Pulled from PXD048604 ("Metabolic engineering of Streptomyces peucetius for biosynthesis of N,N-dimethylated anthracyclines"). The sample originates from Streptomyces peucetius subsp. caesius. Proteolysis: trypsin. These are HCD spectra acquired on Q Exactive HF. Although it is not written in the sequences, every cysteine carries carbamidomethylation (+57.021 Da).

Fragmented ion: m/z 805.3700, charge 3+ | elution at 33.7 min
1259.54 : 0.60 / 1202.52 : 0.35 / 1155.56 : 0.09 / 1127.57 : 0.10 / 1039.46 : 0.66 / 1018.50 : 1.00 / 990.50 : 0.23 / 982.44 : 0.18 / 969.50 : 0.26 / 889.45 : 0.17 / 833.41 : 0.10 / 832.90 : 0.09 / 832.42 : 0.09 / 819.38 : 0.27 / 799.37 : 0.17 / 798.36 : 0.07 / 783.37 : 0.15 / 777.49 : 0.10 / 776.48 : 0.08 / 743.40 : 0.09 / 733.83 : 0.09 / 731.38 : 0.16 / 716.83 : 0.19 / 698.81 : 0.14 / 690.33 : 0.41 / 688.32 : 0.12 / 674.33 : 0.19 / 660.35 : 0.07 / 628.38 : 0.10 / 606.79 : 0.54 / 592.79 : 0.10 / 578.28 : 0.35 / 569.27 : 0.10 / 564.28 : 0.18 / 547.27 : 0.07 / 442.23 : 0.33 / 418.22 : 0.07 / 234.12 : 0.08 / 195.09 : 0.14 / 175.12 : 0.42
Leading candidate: NFRELATGEHGYGYEGSSFHR
Certainty: very high, 99%
Modified residues: none
Molecular formula: C106H148N32O34
Monoisotopic mass: 2413.0836 Da
Error: +1.9 ppm
Bonds covered: 12 of 20
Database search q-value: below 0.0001
Precursor neutral mass: 2413.088 Da
Residues whose order the peaks leave open: N1-R3, E4-L5, T7-G8, G16-H20
Assigned peaks: 175.12 y1, 195.09 internal HG, 234.12 a2, 418.22 b3, 569.27 b10-H2O^2+, 578.28 b10^2+, 606.79 b11^2+, 660.35 b5, 688.32 b12^2+, 690.33 y6, 698.81 y12^2+, 716.83 b13^2+, 731.38 b6, 798.36 b14^2+, 799.37 precursor-H2O^3+, 819.38 y7, 889.45 b8, 982.44 y8, 990.50 a9, 1018.50 b9, 1039.46 y9, 1155.56 b10, 1202.52 y10, 1259.54 y11